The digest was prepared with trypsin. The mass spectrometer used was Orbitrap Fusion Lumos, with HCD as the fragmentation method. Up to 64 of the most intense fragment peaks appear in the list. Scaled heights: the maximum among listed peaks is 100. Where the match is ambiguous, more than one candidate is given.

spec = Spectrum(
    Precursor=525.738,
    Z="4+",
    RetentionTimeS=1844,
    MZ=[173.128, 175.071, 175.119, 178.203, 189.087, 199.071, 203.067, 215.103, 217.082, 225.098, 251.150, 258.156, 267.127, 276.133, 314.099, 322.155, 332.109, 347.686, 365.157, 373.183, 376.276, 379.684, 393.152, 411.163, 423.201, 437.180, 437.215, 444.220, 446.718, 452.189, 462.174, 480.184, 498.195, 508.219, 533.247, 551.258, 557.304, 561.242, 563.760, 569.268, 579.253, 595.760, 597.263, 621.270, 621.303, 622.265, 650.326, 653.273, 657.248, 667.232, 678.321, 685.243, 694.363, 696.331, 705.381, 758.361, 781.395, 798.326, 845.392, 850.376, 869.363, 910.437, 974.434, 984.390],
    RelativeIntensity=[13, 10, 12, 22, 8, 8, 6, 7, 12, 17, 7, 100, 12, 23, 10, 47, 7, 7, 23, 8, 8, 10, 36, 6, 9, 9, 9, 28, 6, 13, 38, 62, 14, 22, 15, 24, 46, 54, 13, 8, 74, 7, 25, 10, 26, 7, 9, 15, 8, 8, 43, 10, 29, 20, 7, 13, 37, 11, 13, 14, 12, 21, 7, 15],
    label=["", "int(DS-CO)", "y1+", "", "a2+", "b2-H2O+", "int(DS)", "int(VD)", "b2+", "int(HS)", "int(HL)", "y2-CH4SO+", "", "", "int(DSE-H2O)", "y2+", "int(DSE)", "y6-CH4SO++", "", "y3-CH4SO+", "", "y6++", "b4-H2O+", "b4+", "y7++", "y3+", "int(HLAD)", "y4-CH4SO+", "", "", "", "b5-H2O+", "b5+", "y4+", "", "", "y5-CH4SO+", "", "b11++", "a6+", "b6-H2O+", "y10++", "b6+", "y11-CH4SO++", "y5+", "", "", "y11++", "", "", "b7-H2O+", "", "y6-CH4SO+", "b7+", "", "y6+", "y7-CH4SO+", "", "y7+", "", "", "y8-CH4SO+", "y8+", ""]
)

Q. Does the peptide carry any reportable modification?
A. Modified: yes (oxidation on M18).

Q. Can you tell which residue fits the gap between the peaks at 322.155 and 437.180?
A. Spacing 115.025 -> aspartate (D), residue mass 115.027.

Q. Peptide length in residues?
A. Length: 19 residues.

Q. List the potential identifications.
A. ESGHSVVVDSEESHLADM[+15.9949]R
Assignment confidence: 0.99
Alternative assignments: n/a

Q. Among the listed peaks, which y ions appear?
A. y1, y2, y3, y4, y5, y6, y7, y8, y10 and y11.